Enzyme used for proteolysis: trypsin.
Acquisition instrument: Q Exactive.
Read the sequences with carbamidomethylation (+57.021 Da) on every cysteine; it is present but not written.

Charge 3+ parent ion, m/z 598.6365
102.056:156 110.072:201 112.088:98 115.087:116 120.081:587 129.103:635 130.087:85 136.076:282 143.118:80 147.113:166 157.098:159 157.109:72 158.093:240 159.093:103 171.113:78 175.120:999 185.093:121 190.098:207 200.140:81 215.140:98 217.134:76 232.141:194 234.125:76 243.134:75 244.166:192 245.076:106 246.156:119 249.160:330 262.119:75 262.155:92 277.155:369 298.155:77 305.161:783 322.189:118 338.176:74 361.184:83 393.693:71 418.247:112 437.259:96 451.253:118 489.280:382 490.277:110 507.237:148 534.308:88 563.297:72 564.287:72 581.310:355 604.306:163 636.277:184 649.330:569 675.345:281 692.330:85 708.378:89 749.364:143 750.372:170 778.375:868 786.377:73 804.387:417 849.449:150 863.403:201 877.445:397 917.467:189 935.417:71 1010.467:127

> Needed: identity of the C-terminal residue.
Arginine, written R.

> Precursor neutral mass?
That works out to 1792.888 Da: (m/z − 1.00728) × 3.

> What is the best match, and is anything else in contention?
RYTIDEVIEADKEGR
Estimated confidence: 99%
Not ruled out: n/a

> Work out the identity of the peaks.
175.120: y1
232.141: y2
361.184: y3
489.280: y4
604.306: y5
675.345: y6
338.176: y6++
804.387: y7
917.467: y8
534.308: b4
649.330: b5
778.375: b6
877.445: b7
157.109: y1-H2O
158.093: y1-NH3
786.377: y7-H2O
393.693: y7-H2O++
564.287: y10-H2O++
849.449: a7
215.140: int(TI)
243.134: int(IE)
245.076: int(DE)
102.056: imm. E
112.088: imm. R-NH3
136.076: imm. Y

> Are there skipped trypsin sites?
It contains 2, located after R1 and K12.

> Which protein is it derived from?
Branched-chain-amino-acid aminotransferase (NCU04292, Q1K779), residues 335 to 349.

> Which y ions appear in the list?
y1, y2, y3, y4, y5, y6, y7 and y8.

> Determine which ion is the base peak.
m/z 175.120 is identified as y1, representing the last residue (R), charge 1+.